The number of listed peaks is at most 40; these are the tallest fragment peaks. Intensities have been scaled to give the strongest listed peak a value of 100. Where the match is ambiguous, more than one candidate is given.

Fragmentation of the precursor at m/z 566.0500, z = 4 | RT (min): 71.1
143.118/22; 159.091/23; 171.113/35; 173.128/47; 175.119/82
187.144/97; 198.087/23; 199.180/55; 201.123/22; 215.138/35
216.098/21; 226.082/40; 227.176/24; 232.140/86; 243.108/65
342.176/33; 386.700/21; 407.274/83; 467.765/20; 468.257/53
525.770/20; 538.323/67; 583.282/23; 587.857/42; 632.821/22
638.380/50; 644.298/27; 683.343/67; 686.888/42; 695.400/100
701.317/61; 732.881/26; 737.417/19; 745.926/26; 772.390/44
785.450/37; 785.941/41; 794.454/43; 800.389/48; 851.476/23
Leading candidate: NQVAM(ox)NPTNTVFDAKRLIGR (secure)
Modified residues: oxidation on M5 | Formula: C96H161N31O30S | Mass error: -1.7 ppm | Cleavages seen: 12 of 19 | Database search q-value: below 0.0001 | Precursor neutral mass: 2260.171 Da | Order taken from the database: N1-Q2, A4-M5, F12-D13, A14-I18
Interpreted peaks:
y12²⁺: 695.400
y2: 232.140
y7²⁺: 407.274
y1: 175.119
y9²⁺: 538.323
b2: 243.108
LI-CO internal: 199.180
y11²⁺: 638.380
TV-CO internal: 173.128
y14²⁺: 794.454
y10²⁺: 587.857
y12-NH3²⁺: 686.888
y14-NH3²⁺: 785.941
b2-NH3: 226.082
y14-H2O²⁺: 785.450
VA internal: 171.113
b3: 342.176
y13²⁺: 745.926
LI internal: 227.176
TN-H2O internal: 198.087
y15²⁺: 851.476
TV internal: 201.123
VA-CO internal: 143.118
TN internal: 216.098
y13-NH3²⁺: 737.417

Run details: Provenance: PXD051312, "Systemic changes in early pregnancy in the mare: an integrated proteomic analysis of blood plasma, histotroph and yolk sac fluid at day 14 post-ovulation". The sample originates from Equus caballus. The digest was prepared with trypsin. Fragmentation used: HCD.